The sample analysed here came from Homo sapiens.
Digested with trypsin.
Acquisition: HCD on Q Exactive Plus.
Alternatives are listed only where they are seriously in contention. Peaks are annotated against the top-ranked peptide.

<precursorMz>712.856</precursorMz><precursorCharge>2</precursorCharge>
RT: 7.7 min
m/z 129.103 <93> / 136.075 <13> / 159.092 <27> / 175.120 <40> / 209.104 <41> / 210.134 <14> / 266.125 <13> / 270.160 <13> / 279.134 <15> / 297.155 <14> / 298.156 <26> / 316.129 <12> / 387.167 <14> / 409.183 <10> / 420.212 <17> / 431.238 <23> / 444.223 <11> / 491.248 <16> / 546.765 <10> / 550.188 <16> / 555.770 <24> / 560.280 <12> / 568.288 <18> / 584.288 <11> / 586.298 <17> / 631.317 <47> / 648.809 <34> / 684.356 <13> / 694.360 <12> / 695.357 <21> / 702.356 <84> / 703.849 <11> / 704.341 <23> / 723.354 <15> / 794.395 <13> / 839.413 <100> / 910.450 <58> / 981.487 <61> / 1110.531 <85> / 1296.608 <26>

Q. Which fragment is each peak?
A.
  175.12 y1 +R
  431.24 y3 +QQ
  560.28 y4 +E
  631.32 y5 +A
  702.36 y6 +A
  839.41 y7 +H
  420.21 y7++
  910.45 y8 +A
  981.49 y9 +A
  491.25 y9++
  1110.53 y10 +E
  555.77 y10++
  1296.61 y11 +W
  648.81 y11++
  444.22 b3 +KWE
  586.30 b5 +AA
  723.35 b6 +H
  794.40 b7 +A
  546.77 y10-H2O++
  298.16 b2-NH3
  568.29 b5-H2O
  703.85 precursor-H2O++
  704.34 precursor-NH3++
  209.10 internal AH
  316.13 internal WE
  387.17 internal WEA
  409.18 internal EAAH
  159.09 immonium W

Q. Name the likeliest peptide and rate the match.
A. KWEAAHAAEQQR
Probability: 0.99

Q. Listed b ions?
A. b3, b5, b6 and b7.

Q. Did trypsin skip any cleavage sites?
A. The enzyme failed to cut after K1, giving a count of 1.